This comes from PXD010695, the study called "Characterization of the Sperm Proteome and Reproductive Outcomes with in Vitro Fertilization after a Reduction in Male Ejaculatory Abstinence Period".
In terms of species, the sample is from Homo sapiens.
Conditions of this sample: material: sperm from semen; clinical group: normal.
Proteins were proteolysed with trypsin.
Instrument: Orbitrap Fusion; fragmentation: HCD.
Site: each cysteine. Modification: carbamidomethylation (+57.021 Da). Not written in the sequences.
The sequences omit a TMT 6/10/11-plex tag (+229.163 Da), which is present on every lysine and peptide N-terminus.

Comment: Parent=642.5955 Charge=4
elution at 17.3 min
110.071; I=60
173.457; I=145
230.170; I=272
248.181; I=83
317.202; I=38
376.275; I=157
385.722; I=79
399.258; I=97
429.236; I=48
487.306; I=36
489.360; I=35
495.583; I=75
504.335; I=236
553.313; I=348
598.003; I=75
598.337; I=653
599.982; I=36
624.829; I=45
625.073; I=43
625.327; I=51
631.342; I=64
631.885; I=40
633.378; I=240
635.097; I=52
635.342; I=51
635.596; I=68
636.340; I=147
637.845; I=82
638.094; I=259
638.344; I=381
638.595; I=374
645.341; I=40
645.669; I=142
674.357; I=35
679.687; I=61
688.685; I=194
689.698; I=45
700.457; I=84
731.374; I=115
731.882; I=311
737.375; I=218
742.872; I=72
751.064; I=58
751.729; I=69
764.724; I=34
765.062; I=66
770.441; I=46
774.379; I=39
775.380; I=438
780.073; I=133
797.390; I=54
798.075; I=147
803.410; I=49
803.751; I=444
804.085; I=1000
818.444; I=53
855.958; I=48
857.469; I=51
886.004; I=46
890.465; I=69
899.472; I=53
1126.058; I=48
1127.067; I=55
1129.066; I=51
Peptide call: SGQSADSKQDLLSHEQK + a sodium ion in place of a proton (+21.982 Da) (site open) (0.90)
Protein: Semenogelin-2 (SEMG2, Q02383)
Measured neutral mass: 2566.353 Da
Fragment matches:
y1 +K: 376.275
y2 +Q: 504.335
y3 +E: 633.378
y4 +H: 770.441
y4^2: 385.722
y5 +S: 857.469
y5^2: 429.236
y11^3: 598.337
y16^3: 751.064
b1 +S: 317.202
b6: 775.380
b10^2: 742.872
b12^2 +LL: 855.958
b13^2 +S: 899.472
b14^3 +H: 645.669
b15^3 +E: 688.685
b16^3 +Q: 731.374
y2-NH3: 487.306
b13-H2O^2: 890.465
prec-H2O^4: 638.094
prec-NH3^4: 638.344
imm(H): 110.071
cleaved tag: 230.170
prec-NH3^4 13C: 638.595